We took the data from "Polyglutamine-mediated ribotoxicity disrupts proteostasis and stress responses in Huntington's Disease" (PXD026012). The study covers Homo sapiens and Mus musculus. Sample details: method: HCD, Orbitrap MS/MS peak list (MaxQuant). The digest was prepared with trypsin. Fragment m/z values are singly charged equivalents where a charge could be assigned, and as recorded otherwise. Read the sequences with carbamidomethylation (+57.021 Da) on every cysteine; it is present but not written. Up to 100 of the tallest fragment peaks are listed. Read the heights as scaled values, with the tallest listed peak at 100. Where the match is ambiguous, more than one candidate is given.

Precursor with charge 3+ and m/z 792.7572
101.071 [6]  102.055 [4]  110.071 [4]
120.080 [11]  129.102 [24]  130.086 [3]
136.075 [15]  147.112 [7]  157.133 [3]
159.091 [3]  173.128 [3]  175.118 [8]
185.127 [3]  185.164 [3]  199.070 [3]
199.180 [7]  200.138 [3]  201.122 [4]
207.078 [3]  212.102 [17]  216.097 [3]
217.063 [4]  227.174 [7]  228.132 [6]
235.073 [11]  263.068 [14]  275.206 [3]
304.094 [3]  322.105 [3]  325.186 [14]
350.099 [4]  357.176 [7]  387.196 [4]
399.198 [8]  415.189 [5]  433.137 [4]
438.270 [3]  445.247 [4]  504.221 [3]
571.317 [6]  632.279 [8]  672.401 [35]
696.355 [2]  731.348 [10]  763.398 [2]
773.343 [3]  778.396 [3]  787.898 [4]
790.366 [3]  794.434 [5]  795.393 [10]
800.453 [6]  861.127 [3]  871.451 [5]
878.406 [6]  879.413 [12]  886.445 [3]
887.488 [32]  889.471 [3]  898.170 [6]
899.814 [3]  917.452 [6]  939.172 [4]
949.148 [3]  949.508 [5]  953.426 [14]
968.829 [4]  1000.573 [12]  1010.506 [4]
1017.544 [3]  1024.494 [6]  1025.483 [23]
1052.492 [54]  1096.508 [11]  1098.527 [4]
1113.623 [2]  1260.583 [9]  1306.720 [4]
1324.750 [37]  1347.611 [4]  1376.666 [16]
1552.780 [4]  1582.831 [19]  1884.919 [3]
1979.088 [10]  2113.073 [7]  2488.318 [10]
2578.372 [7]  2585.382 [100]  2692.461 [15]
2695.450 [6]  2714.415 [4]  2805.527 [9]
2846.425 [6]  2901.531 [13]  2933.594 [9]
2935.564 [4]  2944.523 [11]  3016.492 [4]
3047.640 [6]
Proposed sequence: SQTRDTTYVPNLLSQPSSLIR (probable)
Modified residues: none; Theoretical neutral mass: 2375.2445 Da; Mass error: +2.2 ppm; Explained intensity: 30%; Bonds covered: 9 of 20; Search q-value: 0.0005; Protein's organism: Mus musculus; Order not fixed by the main ion series: S1-Q2, T3-T7, P10-L12, P16-I20
Annotation: 175.12: y1; 672.40: y6; 800.45: y7; 887.49: y8; 1000.57: y9; 1324.75: y12; 216.10: b2; 790.37: b7; 953.43: b8; 1052.49: b9; 1376.67: b12; 199.07: b2-NH3; 773.34: b7-NH3; 1024.49: a9; 325.19: int PNL; 438.27: int PNLL; 101.07: immonium Q; 136.08: immonium Y